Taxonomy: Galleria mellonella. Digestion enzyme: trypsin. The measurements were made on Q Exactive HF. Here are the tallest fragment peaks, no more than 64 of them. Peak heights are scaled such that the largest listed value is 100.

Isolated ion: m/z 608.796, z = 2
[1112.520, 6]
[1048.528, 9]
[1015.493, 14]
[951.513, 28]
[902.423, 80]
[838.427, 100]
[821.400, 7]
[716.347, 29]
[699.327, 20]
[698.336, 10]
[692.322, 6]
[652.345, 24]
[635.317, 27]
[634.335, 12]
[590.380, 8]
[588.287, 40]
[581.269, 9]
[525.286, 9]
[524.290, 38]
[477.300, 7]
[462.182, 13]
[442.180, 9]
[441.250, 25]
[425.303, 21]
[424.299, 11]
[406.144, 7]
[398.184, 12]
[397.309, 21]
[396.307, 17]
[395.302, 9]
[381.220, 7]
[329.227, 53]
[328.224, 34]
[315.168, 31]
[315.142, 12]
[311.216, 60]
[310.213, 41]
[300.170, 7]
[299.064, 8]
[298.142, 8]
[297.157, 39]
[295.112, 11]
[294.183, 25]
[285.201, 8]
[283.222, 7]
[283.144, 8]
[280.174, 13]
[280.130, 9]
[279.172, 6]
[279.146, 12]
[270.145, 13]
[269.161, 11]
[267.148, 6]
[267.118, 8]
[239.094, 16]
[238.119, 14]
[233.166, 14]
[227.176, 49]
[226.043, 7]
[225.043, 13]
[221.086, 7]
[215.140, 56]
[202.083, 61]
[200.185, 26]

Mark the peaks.
294.183 (y2), 441.250 (y3), 588.287 (y4), 716.347 (y5), 902.423 (y6), 202.083 (b2), 315.168 (b3), 524.290 (y4-CH4SO), 652.345 (y5-CH4SO), 699.327 (y5-NH3), 838.427 (y6-CH4SO), 951.513 (y7-CH4SO), 297.157 (b3-H2O), 298.142 (b3-NH3), 442.180 (M(+15.99)FF internal), 462.182 (WQM(+15.99) internal)

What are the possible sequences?
- NSIWQM(+15.99)FFK (very strong)